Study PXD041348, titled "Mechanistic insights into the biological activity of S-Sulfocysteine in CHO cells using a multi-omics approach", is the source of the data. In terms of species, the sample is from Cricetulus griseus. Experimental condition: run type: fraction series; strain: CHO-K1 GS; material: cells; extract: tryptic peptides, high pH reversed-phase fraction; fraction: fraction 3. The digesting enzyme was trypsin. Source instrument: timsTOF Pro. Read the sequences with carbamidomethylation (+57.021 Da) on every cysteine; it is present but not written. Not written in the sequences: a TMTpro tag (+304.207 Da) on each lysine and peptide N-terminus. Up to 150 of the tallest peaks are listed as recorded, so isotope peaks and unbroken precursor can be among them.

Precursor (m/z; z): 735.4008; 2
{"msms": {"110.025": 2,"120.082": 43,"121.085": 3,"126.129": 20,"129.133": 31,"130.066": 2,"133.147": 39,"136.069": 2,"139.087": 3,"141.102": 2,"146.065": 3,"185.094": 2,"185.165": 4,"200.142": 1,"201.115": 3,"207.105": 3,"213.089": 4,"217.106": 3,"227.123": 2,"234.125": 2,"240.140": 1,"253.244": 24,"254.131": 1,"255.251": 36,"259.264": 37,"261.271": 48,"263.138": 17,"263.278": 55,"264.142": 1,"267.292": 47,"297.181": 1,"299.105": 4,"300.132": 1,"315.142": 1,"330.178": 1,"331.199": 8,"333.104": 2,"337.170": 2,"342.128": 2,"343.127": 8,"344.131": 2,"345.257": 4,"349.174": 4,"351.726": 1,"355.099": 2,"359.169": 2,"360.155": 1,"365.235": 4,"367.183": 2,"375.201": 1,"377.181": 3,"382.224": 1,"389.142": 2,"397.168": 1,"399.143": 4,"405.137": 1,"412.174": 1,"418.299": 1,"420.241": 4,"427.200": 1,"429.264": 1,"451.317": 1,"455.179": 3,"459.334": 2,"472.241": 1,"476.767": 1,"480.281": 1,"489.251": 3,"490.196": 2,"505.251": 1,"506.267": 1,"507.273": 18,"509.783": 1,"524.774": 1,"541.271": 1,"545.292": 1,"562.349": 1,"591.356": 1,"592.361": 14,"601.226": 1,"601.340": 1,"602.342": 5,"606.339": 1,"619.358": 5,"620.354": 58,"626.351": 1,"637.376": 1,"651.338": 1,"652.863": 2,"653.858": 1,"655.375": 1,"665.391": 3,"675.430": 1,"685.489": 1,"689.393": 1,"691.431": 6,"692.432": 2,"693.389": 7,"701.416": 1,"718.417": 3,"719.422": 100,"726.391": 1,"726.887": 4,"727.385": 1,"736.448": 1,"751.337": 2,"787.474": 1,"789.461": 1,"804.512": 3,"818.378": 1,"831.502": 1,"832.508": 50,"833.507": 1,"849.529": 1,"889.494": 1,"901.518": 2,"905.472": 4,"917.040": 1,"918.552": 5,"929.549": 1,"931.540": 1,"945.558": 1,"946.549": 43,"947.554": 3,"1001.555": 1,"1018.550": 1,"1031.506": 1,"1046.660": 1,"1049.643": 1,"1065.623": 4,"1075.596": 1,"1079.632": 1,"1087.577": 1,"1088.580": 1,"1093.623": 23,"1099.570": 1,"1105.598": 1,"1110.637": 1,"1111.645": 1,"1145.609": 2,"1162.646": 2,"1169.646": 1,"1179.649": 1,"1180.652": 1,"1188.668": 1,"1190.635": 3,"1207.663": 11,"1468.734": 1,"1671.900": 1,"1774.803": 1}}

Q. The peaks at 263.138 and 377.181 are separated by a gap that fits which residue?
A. Measured gap 114.043 versus residue mass 114.043: a match to asparagine (N).

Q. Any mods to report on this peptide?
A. No modification to report.

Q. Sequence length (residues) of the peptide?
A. Length: 10 residues.

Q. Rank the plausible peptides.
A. DSIVLNFNPF
Match probability: 99%

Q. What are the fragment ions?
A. 120.082 is imm(F) | 121.085 is imm(F) iso1 | 126.129 is reporter | 129.133 is reporter | 133.147 is reporter | 263.138 is y(2)+ | 264.142 is y(2)+ iso1 | 359.169 is y(3)-H2O+ | 360.155 is y(3)-NH3+ | 375.201 is int LNF | 377.181 is y(3)+ | 420.241 is b(1)+ | 507.273 is b(2)+ | 592.361 is a(3)+ | 602.342 is b(3)-H2O+ | 620.354 is b(3)+ | 691.431 is a(4)+ | 692.432 is a(4)+ iso1 | 701.416 is b(4)-H2O+ | 719.422 is b(4)+ | 726.391 is p-H2O++ | 726.887 is p-NH3++ | 727.385 is p-NH3++ iso1 | 804.512 is a(5)+ | 832.508 is b(5)+ | 833.507 is b(5)+ iso1 | 918.552 is a(6)+ | 946.549 is b(6)+ | 947.554 is b(6)+ iso1 | 1065.623 is a(7)+ | 1093.623 is b(7)+ | 1190.635 is b(8)-NH3+ | 1207.663 is b(8)+

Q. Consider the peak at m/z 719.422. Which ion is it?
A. m/z 719.422 is b(4)+: the first 4 residues (DSIV), charge 1+.